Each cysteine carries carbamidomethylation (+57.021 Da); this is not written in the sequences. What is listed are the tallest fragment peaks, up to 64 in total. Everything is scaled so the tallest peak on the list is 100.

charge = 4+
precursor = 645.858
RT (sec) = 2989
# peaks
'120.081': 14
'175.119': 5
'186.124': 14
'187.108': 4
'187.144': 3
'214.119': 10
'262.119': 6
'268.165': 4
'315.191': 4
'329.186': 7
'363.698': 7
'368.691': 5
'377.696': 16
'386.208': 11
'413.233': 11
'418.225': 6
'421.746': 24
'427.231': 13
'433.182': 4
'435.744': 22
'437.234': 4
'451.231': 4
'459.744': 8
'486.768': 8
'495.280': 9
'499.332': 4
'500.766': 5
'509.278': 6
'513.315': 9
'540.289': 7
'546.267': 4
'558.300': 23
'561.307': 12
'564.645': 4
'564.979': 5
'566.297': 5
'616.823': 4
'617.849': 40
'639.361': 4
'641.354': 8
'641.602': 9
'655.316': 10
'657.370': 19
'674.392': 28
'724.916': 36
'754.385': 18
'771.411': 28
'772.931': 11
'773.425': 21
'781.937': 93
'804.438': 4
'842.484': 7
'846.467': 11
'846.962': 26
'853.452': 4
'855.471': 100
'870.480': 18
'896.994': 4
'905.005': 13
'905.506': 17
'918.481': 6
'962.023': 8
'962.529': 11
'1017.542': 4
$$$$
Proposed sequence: RKGTDVNVFNTILTTRSYPQLR via the M+1 peak
Confidence: probable, 90%
PTMs: none
Organism: Homo sapiens
Residues whose order the peaks leave open: R1-D5, T14-Y18, P19-L21
Fragment matches: immonium F (120.081), y1 (175.119), int. KG (186.124), int. VN (214.119), int. FN (262.119), b6(2+) (329.186), b7-17(2+) (377.696), b7(2+) (386.208), b8-17(2+) (427.231), b8(2+) (435.744), b9-17(2+) (500.766), b9(2+) (509.278), y4 (513.315), b5-18 (540.289), b5 (558.300), y9(2+) (561.307), b10(2+) (566.297), b11(2+) (616.823), y10(2+) (617.849), b6-18 (639.361), parent-17(4+) (641.354), parent-17(4+) isotope (641.602), b6 (657.370), y11(2+) (674.392), y12(2+) (724.916), b7-17 (754.385), b7 (771.411), y13-18(2+) (772.931), y13-17(2+) (773.425), y13(2+) (781.937), a8 (842.484), y14-18(2+) (846.467), y14-17(2+) (846.962), b8-17 (853.452), y14(2+) (855.471), b8 (870.480), y15(2+) (905.005), y15(2+) isotope (905.506), y16(2+) (962.023), y16(2+) isotope (962.529), b9 (1017.542)

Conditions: Biological source: Homo sapiens. Cleavage enzyme: trypsin. These are HCD spectra.